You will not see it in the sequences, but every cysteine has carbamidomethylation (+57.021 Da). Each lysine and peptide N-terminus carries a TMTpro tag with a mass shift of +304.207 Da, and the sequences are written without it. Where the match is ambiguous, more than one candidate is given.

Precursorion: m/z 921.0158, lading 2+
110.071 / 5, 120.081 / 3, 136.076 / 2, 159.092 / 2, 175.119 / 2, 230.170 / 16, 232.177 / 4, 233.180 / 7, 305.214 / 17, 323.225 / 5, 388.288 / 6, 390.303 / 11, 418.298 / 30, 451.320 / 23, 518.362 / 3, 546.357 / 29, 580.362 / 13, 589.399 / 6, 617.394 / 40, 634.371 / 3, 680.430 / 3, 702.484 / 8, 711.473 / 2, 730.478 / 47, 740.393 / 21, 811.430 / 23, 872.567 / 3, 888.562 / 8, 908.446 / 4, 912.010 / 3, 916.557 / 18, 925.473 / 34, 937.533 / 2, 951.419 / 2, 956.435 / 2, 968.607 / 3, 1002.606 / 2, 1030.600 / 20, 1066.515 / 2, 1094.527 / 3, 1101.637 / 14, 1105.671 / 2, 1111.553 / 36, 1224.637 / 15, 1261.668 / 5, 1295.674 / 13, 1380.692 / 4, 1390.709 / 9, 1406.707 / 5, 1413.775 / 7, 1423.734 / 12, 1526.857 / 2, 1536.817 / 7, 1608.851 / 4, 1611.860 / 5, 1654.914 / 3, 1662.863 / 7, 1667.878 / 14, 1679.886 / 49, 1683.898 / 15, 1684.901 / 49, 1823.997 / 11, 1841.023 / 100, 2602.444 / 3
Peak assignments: y1 451.320, y2 580.362, y3 740.393, y4 811.430, y5 925.473, y6 1111.553, y7 1224.637, y8 1295.674, y9 1423.734, b1 418.298, b2 546.357, b3 617.394, b4 730.478, b5 916.557, b6 1030.600, b7 1101.637, b8 1261.668, b9 1390.709, y5-17 908.446, y6-17 1094.527, y9-17 1406.707, a1 390.303, a2 518.362, a3 589.399, a4 702.484, a5 888.562, a6 1002.606, parent-18^2 912.010, parent 1841.023, immonium W 159.092, tag ion 305.214
Best hit: LQALWNACEK
How sure: 99%
Lower-ranked matches: none close
PTMs: only the fixed ones; Formula: C70[13C]14H135N17[15N]4O22S; Precursor mass error: +0.4 ppm; Explained intensity: 69%; Backbone bonds with an ion: 9 of 9; Protein: Rho GTPase-activating protein 44 (Arhgap44, F1LQX4); Protein positions: 360-369; Protein's organism: Rattus norvegicus; Observed mass: 1840.017 Da

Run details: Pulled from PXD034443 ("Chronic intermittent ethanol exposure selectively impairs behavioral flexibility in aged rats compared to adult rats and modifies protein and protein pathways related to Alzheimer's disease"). The sample was sourced from Rattus norvegicus. Recorded for this sample: material: hippocampus; time: young adult (8 weeks old at start); tmt mix: ethanol gavage and water gavage rats; fraction: 17. The proteins underwent trypsin digestion. The mass spectrometer was Q Exactive HF.